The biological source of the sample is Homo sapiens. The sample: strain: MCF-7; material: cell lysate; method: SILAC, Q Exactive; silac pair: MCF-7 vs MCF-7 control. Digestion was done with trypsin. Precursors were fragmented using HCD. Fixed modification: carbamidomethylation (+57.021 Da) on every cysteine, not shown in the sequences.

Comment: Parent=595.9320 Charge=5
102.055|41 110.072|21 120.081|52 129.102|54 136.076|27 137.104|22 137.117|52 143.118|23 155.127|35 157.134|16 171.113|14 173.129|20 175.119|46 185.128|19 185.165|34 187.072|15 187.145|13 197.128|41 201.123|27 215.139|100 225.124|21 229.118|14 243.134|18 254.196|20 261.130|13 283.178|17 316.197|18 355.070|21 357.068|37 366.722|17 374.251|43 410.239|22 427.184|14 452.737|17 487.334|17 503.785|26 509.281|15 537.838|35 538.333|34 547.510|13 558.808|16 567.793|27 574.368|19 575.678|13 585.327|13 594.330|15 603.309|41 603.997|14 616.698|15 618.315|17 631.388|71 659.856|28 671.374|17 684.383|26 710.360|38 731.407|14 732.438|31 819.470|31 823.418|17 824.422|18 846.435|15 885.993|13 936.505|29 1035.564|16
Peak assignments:
102.055 a1
110.072 imm(H)
143.118 int VA-28
157.134 int IA-28
171.113 int VA
173.129 int LS-28
175.119 y1
185.128 int IA
187.072 int AD
201.123 int LS
215.139 a2
225.124 b2-18
229.118 int DI
243.134 b2
283.178 int PGK
316.197 y6(2+)
366.722 y7(2+)
374.251 y3
410.239 y8(2+)
427.184 b4-18
452.737 b8-18(2+)
487.334 y4
509.281 b9-18(2+)
547.510 y27(5+)
558.808 b10-18(2+)
567.793 y11(2+)
574.368 y5
594.330 b11-18(2+)
603.309 y12(2+)
631.388 y6
659.856 y13(2+)
671.374 b13-18(2+)
732.438 y7
819.470 y8
885.993 y18(2+)
1035.564 b9
Top candidate: ELSDIAHRIVAPGKGILAADESTGSIAKR
Confidence: fairly confident, 90%
Mods: none
Molecular formula: C128H219N39O42
Calculated monoisotopic mass: 2974.6200 Da
Mass error: +1.2 ppm
Matched intensity: 55%
Source protein: Fructose-bisphosphate aldolase A (ALDOA, P04075)
Precursor neutral mass: 2974.624 Da